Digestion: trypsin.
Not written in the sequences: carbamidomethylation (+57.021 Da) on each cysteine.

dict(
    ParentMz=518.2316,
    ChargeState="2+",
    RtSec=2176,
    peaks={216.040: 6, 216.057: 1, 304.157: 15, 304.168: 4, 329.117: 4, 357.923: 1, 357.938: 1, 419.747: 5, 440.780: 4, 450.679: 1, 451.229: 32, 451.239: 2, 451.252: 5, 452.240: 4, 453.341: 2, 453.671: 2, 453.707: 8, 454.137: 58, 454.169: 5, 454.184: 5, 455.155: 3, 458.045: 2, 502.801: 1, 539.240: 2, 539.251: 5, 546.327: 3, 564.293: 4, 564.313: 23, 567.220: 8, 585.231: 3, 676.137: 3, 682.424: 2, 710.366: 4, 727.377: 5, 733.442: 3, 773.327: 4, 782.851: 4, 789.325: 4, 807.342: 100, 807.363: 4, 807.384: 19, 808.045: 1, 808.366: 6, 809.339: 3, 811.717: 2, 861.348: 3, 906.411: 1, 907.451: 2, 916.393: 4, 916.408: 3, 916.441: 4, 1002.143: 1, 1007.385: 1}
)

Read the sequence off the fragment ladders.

From precursor m/z 518.2316 and charge 2+, the neutral mass comes to 1034.449 Da.

y ions in order from the C-terminus, measured from water plus a proton (19.018):
y? 451.229: +432.211 = a gap of unknown composition
y? 564.313: +113.084 = L/I
y? 807.342: +243.029 = Y(+79.97)
y? 906.411: +99.069 = V
From the final y ion to the full peptide (MH+): 129.04 = E

The b series is read from the N-terminus and starts from a proton (1.007):
b? 585.231: +584.224 = a gap of unknown composition
b? 861.348: +276.117 = a mass that would fit E + F
Gap between the last b ion and the whole peptide (MH+, less water): 156.10 = R

Putting the steps together: EVY[+79.9663]L[276.117 Da]R. This is not a full sequence. I and L are not distinguished.

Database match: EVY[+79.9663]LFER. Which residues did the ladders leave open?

276.117 = FE (calculated 276.111)
Peptide mass: 1034.447 Da (calculated).

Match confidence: firm, 99%
Ions assigned: y3 (451.23) | y4 (564.31) | y5 (807.34) | y6 (906.41) | y6²⁺ (453.71) | b4 (585.23) | b6 (861.35) | y5-H2O (789.33) | b3-H2O (454.14) | b4-H2O (567.22) | immonium Y(ph) (216.04)